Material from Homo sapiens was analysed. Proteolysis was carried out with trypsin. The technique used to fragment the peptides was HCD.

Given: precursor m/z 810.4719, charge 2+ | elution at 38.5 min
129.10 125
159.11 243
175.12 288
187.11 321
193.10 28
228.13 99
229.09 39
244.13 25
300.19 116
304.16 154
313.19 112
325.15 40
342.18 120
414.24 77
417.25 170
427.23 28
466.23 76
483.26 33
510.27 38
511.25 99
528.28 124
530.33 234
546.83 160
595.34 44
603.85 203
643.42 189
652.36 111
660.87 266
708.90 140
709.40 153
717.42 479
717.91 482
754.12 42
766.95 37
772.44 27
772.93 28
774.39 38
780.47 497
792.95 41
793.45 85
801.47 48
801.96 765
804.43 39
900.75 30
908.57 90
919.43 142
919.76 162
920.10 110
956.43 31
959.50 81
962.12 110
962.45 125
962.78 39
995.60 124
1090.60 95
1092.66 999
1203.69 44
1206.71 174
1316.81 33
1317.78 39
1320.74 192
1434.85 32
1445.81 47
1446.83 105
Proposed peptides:
1. SVLNNPSKHIIIER (confident)
Modified residues: none | Molecular formula: C71H122N22O21 | Calculated mass: 1618.9155 Da | Explained intensity: 83% | From protein: Voltage-dependent L-type calcium channel subunit beta-1 (CACNB1, Q02641) | Protein positions: 279-292 | Species: Homo sapiens | Neutral mass: 1618.929 Da | Order not fixed by the main ion series: none
Fragment annotation:
159.11: a2
175.12: y1
187.11: b2
228.13: internal LN
229.09: internal NN
300.19: b3
304.16: y2
313.19: internal PSK
342.18: internal LNN
414.24: b4
417.25: y3
427.23: internal NPSK
510.27: b5-H2O
511.25: b5-NH3
528.28: b5
530.33: y4
546.83: y9(2+)
595.34: y10-NH3(2+)
603.85: y10(2+)
643.42: y5
652.36: y11-NH3(2+)
660.87: y11(2+)
708.90: y12-NH3(2+)
709.40: y12-NH3(2+)+i
717.42: y12(2+)
717.91: y12(2+)+i
766.95: y13(2+)
780.47: y6
801.47: parent-H2O(2+)
801.96: parent-NH3(2+)
908.57: y7
959.50: b9-H2O
995.60: y8
1090.60: b10
1092.66: y9
1203.69: b11
1206.71: y10
1320.74: y11
1445.81: b13